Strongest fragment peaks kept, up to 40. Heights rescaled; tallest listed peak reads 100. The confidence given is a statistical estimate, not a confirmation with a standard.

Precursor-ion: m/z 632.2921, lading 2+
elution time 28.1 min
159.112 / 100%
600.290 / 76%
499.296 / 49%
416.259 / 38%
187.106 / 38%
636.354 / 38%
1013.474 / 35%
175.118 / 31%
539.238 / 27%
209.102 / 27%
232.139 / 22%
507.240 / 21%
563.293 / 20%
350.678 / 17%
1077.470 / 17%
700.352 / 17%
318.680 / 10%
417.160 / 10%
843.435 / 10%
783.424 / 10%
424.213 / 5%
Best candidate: SVDDFHM[Oxidation]ALGR, probability 99%
PTMs: oxidation on M7 | Chemical formula: C53H82N16O18S | Calculated monoisotopic mass: 1262.5714 Da | Precursor error: -1.4 ppm | Share of listed intensity explained: 94% | Cleavages seen: 7 of 10 | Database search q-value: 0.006 | Neutral mass: 1262.570 Da | Stretches of unproven order: S1-V2, A8-L9
Peak annotations: 159.112 a(2), 175.118 y(1), 187.106 b(2), 232.139 y(2), 318.680 y(6)-CH4SO++, 350.678 y(6)++, 416.259 y(4), 417.160 b(4), 424.213 y(7)++, 499.296 y(5)-CH4SO, 507.240 y(9)-CH4SO++, 539.238 y(9)++, 563.293 y(5), 600.290 parent-CH4SO++, 636.354 y(6)-CH4SO, 700.352 y(6), 783.424 y(7)-CH4SO, 1013.474 y(9)-CH4SO, 1077.470 y(9)

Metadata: The sample was digested using trypsin. The instrument in this experiment was Q Exactive.